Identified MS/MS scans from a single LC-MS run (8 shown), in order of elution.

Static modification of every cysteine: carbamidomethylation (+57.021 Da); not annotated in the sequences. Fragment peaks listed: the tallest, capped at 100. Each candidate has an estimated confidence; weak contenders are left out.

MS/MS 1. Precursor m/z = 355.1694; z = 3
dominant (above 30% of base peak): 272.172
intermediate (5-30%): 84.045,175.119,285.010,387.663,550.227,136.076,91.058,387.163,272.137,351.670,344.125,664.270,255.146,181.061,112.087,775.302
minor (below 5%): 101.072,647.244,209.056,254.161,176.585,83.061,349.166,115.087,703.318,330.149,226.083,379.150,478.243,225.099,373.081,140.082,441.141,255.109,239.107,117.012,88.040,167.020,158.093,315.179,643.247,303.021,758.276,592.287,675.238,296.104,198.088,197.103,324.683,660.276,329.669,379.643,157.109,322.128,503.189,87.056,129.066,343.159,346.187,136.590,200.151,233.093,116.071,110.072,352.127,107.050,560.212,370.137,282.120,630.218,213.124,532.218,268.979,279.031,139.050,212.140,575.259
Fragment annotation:
m/z 175.119: y1 +R
m/z 272.172: y2 +P
m/z 136.590: y2^2+
m/z 329.669: y5^2+ +DRD
m/z 157.109: y1-H2O
m/z 158.093: y1-NH3
m/z 254.161: y2-H2O
m/z 255.146: y2-NH3
m/z 225.099: b2-H2O
m/z 226.083: b2-NH3
m/z 503.189: b4-H2O
m/z 660.276: b5-NH3
m/z 330.149: b5-H2O^2+
m/z 775.302: b6-NH3
m/z 387.663: b6-H2O^2+
m/z 101.072: a1
m/z 349.166: precursor-H2O^3+
m/z 272.137: int. DR
m/z 387.163: int. DRD
m/z 550.227: int. YDRD
m/z 84.045: immonium Q-NH3
m/z 87.056: immonium N
m/z 88.040: immonium D
m/z 112.087: immonium R-NH3
m/z 136.076: immonium Y
Best candidate: QNYDRDPR
How sure: 85%
Other candidates: none in contention
PTMs: none
Monoisotopic mass: 1062.4843 Da
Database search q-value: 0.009
Species: Candidatus Nitrospira
Stretches of unproven order: Q1-Y3, D4-D6

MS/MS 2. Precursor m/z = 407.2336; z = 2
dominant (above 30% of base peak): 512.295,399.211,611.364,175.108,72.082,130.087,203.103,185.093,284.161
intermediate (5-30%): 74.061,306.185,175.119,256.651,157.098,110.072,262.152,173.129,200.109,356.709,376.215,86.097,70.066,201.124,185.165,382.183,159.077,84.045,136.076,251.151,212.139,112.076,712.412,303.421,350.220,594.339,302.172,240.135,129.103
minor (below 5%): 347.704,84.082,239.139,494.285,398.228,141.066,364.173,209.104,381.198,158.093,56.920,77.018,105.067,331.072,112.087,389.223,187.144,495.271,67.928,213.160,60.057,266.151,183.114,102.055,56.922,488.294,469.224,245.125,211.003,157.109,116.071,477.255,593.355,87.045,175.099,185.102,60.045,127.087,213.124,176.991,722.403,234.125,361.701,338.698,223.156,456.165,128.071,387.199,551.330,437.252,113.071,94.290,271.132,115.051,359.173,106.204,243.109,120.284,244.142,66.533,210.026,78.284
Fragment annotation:
m/z 175.119: y1 +R
m/z 262.152: y2 +S
m/z 399.211: y3 +H
m/z 512.295: y4 +L
m/z 256.651: y4^2+
m/z 611.364: y5 +V
m/z 306.185: y5^2+
m/z 712.412: y6 +T
m/z 356.709: y6^2+
m/z 203.103: b2 +TT
m/z 302.172: b3 +V
m/z 157.109: y1-H2O
m/z 158.093: y1-NH3
m/z 244.142: y2-H2O
m/z 245.125: y2-NH3
m/z 381.198: y3-H2O
m/z 382.183: y3-NH3
m/z 494.285: y4-H2O
m/z 495.271: y4-NH3
m/z 593.355: y5-H2O
m/z 594.339: y5-NH3
m/z 347.704: y6-H2O^2+
m/z 185.093: b2-H2O
m/z 284.161: b3-H2O
m/z 74.061: a1
m/z 175.108: a2
m/z 398.228: precursor-H2O^2+
m/z 173.129: int. TV-CO
m/z 183.114: int. TV-H2O
m/z 185.165: int. VL-CO
m/z 201.124: int. TV
m/z 213.160: int. VL
m/z 223.156: int. LH-CO
m/z 251.151: int. LH
m/z 350.220: int. VLH
m/z 437.252: int. VLHS
m/z 60.045: immonium S
m/z 72.082: immonium V
m/z 86.097: immonium L/I
m/z 110.072: immonium H
m/z 112.087: immonium R-NH3
Best candidate: TTVLHSR
How sure: 99%
Other candidates: none in contention
PTMs: none
Monoisotopic mass: 812.4505 Da
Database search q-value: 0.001
Species: Candidatus Nitrospira
Stretches of unproven order: none

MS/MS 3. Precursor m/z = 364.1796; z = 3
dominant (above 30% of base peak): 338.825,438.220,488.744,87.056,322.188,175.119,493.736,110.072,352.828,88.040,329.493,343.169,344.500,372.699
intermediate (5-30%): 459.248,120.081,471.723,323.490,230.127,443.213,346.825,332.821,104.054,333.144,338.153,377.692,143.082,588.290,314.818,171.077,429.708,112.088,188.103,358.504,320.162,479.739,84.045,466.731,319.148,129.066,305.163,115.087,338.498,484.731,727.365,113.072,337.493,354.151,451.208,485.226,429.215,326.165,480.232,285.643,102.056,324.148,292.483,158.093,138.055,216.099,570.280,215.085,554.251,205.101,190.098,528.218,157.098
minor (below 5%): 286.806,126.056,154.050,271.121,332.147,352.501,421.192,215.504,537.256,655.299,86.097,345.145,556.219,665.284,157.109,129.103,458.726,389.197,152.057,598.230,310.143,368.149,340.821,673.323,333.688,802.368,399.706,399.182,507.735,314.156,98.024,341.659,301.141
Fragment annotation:
m/z 175.119: y1 +R
m/z 322.188: y2 +F
m/z 459.248: y3 +H
m/z 230.127: y3^2+
m/z 588.290: y4 +E
m/z 372.699: y5^2+ +R
m/z 438.220: y6^2+ +M
m/z 292.483: y6^3+
m/z 488.744: y7^2+ +T
m/z 326.165: y7^3+
m/z 216.099: b2 +NT
m/z 157.109: y1-H2O
m/z 158.093: y1-NH3
m/z 305.163: y2-NH3
m/z 570.280: y4-H2O
m/z 285.643: y4-H2O^2+
m/z 727.365: y5-NH3
m/z 429.215: y6-H2O^2+
m/z 429.708: y6-NH3^2+
m/z 479.739: y7-H2O^2+
m/z 480.232: y7-NH3^2+
m/z 485.226: b4-H2O
m/z 87.056: a1
m/z 188.103: a2
m/z 319.148: a3
m/z 358.504: precursor-NH3^3+
m/z 389.197: int. TMR
m/z 554.251: int. MREH
m/z 84.045: immonium E-H2O
m/z 102.056: immonium E
m/z 104.054: immonium M
m/z 110.072: immonium H
m/z 112.088: immonium R-NH3
m/z 120.081: immonium F
Best candidate: NTMREHFR
How sure: 99%
Other candidates: none in contention
PTMs: none
Monoisotopic mass: 1089.5138 Da
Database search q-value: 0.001
Species: Candidatus Nitrospira
Stretches of unproven order: none

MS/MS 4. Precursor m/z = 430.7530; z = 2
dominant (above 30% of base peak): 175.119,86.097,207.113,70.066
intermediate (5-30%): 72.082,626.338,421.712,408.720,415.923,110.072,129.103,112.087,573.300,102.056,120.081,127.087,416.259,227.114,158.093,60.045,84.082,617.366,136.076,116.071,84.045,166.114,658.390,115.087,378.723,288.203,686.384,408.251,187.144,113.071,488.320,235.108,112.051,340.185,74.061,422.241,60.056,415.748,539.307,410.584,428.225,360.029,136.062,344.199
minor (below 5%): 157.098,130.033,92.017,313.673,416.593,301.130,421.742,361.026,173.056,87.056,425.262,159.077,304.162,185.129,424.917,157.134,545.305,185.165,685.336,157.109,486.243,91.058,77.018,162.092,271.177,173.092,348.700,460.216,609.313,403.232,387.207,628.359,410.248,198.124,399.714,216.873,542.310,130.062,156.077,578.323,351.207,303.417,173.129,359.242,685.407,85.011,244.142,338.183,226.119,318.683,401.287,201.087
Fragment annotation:
m/z 175.119: y1 +R
m/z 288.203: y2 +I
m/z 401.287: y3 +L
m/z 488.320: y4 +S
m/z 617.366: y5 +E
m/z 244.142: b2 +SR
m/z 460.216: b4 +ES
m/z 573.300: b5 +L
m/z 686.384: b6 +I
m/z 157.109: y1-H2O
m/z 158.093: y1-NH3
m/z 271.177: y2-NH3
m/z 378.723: y6-NH3^2+
m/z 227.114: b2-NH3
m/z 60.045: a1
m/z 545.305: a5
m/z 658.390: a6
m/z 421.742: precursor-H2O^2+
m/z 422.241: precursor-NH3^2+
m/z 84.045: immonium E-H2O
m/z 86.097: immonium L/I
m/z 102.056: immonium E
m/z 112.087: immonium R-NH3
Best candidate: SRESLIR
How sure: 98%
Other candidates: none in contention
PTMs: none
Monoisotopic mass: 859.4876 Da
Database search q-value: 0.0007
Species: Candidatus Nitrospira
Stretches of unproven order: S1-R2

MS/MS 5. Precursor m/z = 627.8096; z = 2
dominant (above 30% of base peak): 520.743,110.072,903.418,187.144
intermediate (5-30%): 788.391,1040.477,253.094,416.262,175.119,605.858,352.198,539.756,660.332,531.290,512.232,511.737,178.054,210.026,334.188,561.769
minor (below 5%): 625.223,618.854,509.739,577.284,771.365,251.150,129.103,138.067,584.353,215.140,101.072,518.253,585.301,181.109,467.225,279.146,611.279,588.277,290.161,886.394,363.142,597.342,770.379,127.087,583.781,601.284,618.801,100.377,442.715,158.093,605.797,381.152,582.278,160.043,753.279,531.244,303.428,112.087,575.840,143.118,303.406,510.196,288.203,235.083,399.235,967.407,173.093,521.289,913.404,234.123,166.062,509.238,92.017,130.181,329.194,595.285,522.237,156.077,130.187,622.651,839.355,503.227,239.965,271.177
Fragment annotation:
m/z 175.119: y1 +R
m/z 288.203: y2 +L
m/z 416.262: y3 +Q
m/z 531.290: y4 +D
m/z 660.332: y5 +E
m/z 788.391: y6 +Q
m/z 903.418: y7 +D
m/z 1040.477: y8 +H
m/z 520.743: y8^2+
m/z 577.284: y9^2+ +I
m/z 215.140: b2 +TI
m/z 352.198: b3 +H
m/z 467.225: b4 +D
m/z 595.285: b5 +Q
m/z 839.355: b7 +ED
m/z 967.407: b8 +Q
m/z 158.093: y1-NH3
m/z 271.177: y2-NH3
m/z 399.235: y3-NH3
m/z 770.379: y6-H2O
m/z 771.365: y6-NH3
m/z 886.394: y7-NH3
m/z 511.737: y8-H2O^2+
m/z 512.232: y8-NH3^2+
m/z 334.188: b3-H2O
m/z 187.144: a2
m/z 618.801: precursor-H2O^2+
m/z 251.150: int. IH
m/z 253.094: int. HD
m/z 381.152: int. HDQ
m/z 510.196: int. HDQE
m/z 101.072: immonium Q
m/z 110.072: immonium H
m/z 112.087: immonium R-NH3
Best candidate: TIHDQEDQLR
How sure: 99%
Other candidates: none in contention
PTMs: none
Monoisotopic mass: 1253.6000 Da
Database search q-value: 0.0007
Species: Candidatus Nitrospira
Stretches of unproven order: none

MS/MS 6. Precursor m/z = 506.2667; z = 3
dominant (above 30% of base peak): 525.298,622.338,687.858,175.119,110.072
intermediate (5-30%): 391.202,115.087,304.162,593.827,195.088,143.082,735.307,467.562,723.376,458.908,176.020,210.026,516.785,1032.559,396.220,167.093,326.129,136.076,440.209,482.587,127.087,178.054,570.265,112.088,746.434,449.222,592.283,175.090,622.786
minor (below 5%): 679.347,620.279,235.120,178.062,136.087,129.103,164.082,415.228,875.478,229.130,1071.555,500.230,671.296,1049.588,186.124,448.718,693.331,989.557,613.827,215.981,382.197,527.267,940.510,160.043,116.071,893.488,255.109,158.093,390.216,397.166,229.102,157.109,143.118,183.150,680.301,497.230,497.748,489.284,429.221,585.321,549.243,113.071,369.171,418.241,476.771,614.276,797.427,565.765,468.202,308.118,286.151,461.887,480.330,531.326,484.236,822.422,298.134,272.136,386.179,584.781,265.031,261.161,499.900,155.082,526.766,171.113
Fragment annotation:
m/z 175.119: y1 +R
m/z 304.162: y2 +E
m/z 570.265: y4 +HE
m/z 476.771: y7^2+ +LLR
m/z 1049.588: y8 +P
m/z 525.298: y8^2+
m/z 593.827: y9^2+ +H
m/z 622.338: y10^2+ +G
m/z 415.228: y10^3+
m/z 687.858: y11^2+ +M
m/z 458.908: y11^3+
m/z 723.376: y12^2+ +A
m/z 482.587: y12^3+
m/z 143.082: b2 +AA
m/z 468.202: b5 +MGH
m/z 396.220: b8^2+ +PLL
m/z 157.109: y1-H2O
m/z 158.093: y1-NH3
m/z 286.151: y2-H2O
m/z 822.422: y6-NH3
m/z 1032.559: y8-NH3
m/z 516.785: y8-NH3^2+
m/z 613.827: y10-NH3^2+
m/z 679.347: y11-NH3^2+
m/z 115.087: a2
m/z 440.209: a5
m/z 167.093: int. GH-CO
m/z 195.088: int. GH
m/z 235.120: int. HP
m/z 326.129: int. MGH
m/z 397.166: int. AMGH
m/z 480.330: int. PLLR
m/z 746.434: int. PLLRHE
m/z 110.072: immonium H
m/z 112.088: immonium R-NH3
Best candidate: AAMGHPLLRHEER
How sure: 99%
Other candidates: none in contention
PTMs: none
Monoisotopic mass: 1515.7729 Da
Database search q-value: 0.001
Species: Candidatus Nitrospira
Stretches of unproven order: H10-E11

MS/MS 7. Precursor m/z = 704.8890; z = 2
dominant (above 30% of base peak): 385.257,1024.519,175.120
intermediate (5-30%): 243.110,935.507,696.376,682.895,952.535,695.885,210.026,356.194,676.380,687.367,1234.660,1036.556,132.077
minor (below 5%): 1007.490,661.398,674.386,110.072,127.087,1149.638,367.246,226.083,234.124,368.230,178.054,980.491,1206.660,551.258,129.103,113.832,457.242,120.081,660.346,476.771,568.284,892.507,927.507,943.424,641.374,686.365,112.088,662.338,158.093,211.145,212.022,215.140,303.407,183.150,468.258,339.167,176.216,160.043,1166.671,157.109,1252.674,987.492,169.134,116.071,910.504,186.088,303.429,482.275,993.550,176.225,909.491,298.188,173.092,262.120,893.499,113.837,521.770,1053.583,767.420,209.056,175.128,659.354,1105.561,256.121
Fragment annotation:
m/z 175.120: y1 +R
m/z 385.257: y3 +PL
m/z 952.535: y8
m/z 476.771: y8^2+
m/z 1053.583: y9 +T
m/z 1166.671: y10 +L
m/z 243.110: b2 +NQ
m/z 356.194: b3 +L
m/z 457.242: b4 +T
m/z 909.491: b8
m/z 1024.519: b9 +D
m/z 1234.660: b11 +PL
m/z 157.109: y1-H2O
m/z 158.093: y1-NH3
m/z 367.246: y3-H2O
m/z 368.230: y3-NH3
m/z 482.275: y4-H2O
m/z 767.420: y6-NH3
m/z 935.507: y8-NH3
m/z 468.258: y8-NH3^2+
m/z 1036.556: y9-NH3
m/z 1149.638: y10-NH3
m/z 226.083: b2-NH3
m/z 339.167: b3-NH3
m/z 1007.490: b9-NH3
m/z 1206.660: a11
m/z 695.885: precursor-H2O^2+
m/z 696.376: precursor-NH3^2+
m/z 183.150: int. PL-CO
m/z 211.145: int. PL
m/z 215.140: int. LT
m/z 568.284: int. PAQRD
m/z 112.088: immonium R-NH3
Best candidate: NQLTPAQRDPLR
How sure: 99%
Other candidates: none in contention
PTMs: none
Monoisotopic mass: 1407.7583 Da
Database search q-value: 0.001
Species: Candidatus Nitrospira
Stretches of unproven order: N1-Q2, P5-R8, P10-L11

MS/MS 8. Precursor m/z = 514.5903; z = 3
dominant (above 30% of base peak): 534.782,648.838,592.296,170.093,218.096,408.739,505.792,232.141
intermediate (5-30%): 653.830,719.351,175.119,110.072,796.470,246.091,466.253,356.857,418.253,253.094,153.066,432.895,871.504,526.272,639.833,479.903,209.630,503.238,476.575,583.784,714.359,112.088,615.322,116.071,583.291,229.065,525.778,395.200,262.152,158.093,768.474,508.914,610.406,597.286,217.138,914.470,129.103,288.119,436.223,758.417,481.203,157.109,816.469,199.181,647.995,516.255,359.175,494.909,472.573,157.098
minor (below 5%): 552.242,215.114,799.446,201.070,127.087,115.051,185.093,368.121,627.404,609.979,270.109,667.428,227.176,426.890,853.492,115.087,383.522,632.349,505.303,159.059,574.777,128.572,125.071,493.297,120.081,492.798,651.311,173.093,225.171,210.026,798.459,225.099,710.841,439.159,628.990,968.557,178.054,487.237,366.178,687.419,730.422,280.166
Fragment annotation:
m/z 175.119: y1 +R
m/z 262.152: y2 +S
m/z 418.253: y3 +R
m/z 209.630: y3^2+
m/z 632.349: y5 +VD
m/z 816.469: y7 +AI
m/z 408.739: y7^2+
m/z 466.253: y8^2+ +D
m/z 534.782: y9^2+ +H
m/z 592.296: y10^2+ +D
m/z 395.200: y10^3+
m/z 648.838: y11^2+ +L
m/z 432.895: y11^3+
m/z 714.359: y12^2+ +M
m/z 476.575: y12^3+
m/z 246.091: b2 +NM
m/z 359.175: b3 +L
m/z 157.109: y1-H2O
m/z 158.093: y1-NH3
m/z 516.255: y4-NH3
m/z 615.322: y5-NH3
m/z 798.459: y7-H2O
m/z 799.446: y7-NH3
m/z 914.470: y8-NH3
m/z 525.778: y9-H2O^2+
m/z 526.272: y9-NH3^2+
m/z 583.291: y10-H2O^2+
m/z 583.784: y10-NH3^2+
m/z 639.833: y11-H2O^2+
m/z 229.065: b2-NH3
m/z 218.096: a2
m/z 508.914: precursor-NH3^3+
m/z 225.099: int. DH-CO
m/z 253.094: int. DH
m/z 366.178: int. LDH
m/z 368.121: int. DHD
m/z 439.159: int. DHDA
m/z 481.203: int. LDHD
m/z 110.072: immonium H
m/z 112.088: immonium R-NH3
Best candidate: NMLDHDAIVDRSR
How sure: 99%
Other candidates: none in contention
PTMs: none
Monoisotopic mass: 1540.7416 Da
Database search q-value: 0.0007
Species: Candidatus Nitrospira
Stretches of unproven order: A7-I8, V9-D10

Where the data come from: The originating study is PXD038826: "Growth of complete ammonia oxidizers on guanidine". Taxonomy: Candidatus Nitrospira inopinata. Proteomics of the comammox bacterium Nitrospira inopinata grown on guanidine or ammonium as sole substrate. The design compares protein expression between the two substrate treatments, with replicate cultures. Proteins were subjected to digestion with trypsin. Fragmentation by HCD; spectra measured on Q Exactive HF.